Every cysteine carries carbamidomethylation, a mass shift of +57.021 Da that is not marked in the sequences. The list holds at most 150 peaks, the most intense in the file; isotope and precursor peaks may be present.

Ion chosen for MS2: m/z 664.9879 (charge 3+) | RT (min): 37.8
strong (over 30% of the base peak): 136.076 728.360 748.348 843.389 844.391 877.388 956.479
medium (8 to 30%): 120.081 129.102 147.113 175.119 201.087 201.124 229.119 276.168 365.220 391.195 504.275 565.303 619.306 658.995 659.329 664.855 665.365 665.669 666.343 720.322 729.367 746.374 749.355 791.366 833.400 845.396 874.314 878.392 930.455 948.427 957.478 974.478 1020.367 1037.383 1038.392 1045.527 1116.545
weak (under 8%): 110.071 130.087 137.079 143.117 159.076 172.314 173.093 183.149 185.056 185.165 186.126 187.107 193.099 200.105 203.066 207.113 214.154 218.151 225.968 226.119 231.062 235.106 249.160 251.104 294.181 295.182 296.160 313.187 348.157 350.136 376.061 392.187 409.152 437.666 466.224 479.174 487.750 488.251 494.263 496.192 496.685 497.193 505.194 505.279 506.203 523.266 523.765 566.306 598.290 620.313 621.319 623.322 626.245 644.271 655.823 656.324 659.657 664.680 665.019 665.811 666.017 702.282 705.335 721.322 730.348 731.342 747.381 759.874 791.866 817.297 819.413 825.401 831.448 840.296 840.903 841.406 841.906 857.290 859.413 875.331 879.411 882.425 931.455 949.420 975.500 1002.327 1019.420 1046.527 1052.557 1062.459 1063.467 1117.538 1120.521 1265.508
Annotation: [(175.119, "y1"), (276.168, "y2"), (391.195, "y3"), (504.275, "y4"), (619.306, "y5"), (748.348, "y6"), (877.388, "y7"), (948.427, "y8"), (746.374, "b6"), (974.478, "b8"), (487.750, "b8^2"), (1045.527, "b9"), (523.266, "b9^2"), (728.360, "b6-H2O"), (956.479, "b8-H2O"), (1052.557, "b10-CH4SO"), (505.194, "int(EM[+15.9949]LD)"), (488.251, "b8^2 isotope"), (505.279, "y4 isotope"), (523.765, "b9^2 isotope"), (620.313, "y5 isotope"), (621.319, "y5 2nd isotope"), (729.367, "b6-H2O isotope"), (747.381, "b6 isotope"), (749.355, "y6 isotope"), (878.392, "y7 isotope"), (957.478, "b8-H2O isotope"), (1046.527, "b9 isotope")]
Call: LKEM[+15.9949]LDIDAAEEDLDTR [99%]
PTMs: oxidation on M4; Molecular formula: C82H137N21O34S; Calculated mass: 1991.9358 Da; Error: +3.1 ppm; Share of listed intensity explained: 29%; Backbone bonds with an ion: 10 of 16; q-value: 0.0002; Neutral mass: 1991.942 Da; Order not fixed by the main ion series: L1-D6, I7-D8

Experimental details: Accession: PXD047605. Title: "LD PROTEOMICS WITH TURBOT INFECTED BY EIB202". Sample origin: Scophthalmus maximus. Recorded for this sample: material: liver lipid droplets; time: 48 hours post-injection; treatment: PBS injection (control). Proteolysis: trypsin. Mass spectrometer: Q Exactive HF. Fragmentation method: HCD.